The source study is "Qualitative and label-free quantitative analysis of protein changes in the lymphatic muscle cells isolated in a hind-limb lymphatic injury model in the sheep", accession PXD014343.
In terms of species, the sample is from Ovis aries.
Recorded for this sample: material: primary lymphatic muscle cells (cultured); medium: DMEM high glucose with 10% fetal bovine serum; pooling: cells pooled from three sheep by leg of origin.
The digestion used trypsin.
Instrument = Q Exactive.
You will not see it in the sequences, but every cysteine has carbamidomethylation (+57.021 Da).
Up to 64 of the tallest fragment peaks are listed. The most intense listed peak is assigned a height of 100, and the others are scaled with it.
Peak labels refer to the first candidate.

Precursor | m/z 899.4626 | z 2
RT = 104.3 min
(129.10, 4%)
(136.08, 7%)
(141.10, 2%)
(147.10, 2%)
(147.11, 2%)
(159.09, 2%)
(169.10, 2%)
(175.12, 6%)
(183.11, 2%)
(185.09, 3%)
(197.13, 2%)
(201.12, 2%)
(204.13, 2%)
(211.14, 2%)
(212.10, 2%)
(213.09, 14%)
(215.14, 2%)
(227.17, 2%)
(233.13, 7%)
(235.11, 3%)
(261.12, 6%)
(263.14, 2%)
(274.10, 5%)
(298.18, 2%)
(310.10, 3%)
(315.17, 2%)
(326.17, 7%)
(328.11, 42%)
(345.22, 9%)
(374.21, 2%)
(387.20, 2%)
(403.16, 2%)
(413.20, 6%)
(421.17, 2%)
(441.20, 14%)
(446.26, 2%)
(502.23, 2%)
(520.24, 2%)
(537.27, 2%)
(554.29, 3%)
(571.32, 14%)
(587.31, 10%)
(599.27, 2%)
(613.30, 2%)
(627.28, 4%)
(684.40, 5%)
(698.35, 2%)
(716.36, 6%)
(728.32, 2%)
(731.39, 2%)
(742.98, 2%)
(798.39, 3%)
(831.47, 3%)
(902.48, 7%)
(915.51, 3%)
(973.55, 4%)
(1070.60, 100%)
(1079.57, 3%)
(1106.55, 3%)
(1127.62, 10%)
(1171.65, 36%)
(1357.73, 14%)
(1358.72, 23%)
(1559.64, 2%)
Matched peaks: y1 +R 175.12; y3 +GL 345.22; y5 +PE 571.32; y6 +I 684.40; y7 +F 831.47; y9 +AA 973.55; y10 +P 1070.60; y11 +T 1171.65; y12 +W 1357.73; b2 +DP 213.09; b3 +D 328.11; b4 +L 441.20; b5 +W 627.28; b6 +T 728.32; y5-NH3 554.29; b3-H2O 310.10; a2 185.09; a4 413.20; int(PA-CO) 141.10; int(PA) 169.10; int(IP) 211.14; int(PDL) 326.17; int(PAAF) 387.20; int(PDLWT) 613.30; W immonium 159.09
Suggested sequence: DPDLWTPAAFIPEGLR
Conf.: 99%
Close rivals: nothing close
PTMs: none | Elemental formula: C84H124N20O24 | Calculated mass: 1796.9097 Da | Intensity explained: 67% | Backbone bonds with an ion: 11 of 15 | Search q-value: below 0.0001 | Order not fixed by the main ion series: D1-P2, P12-E13, G14-L15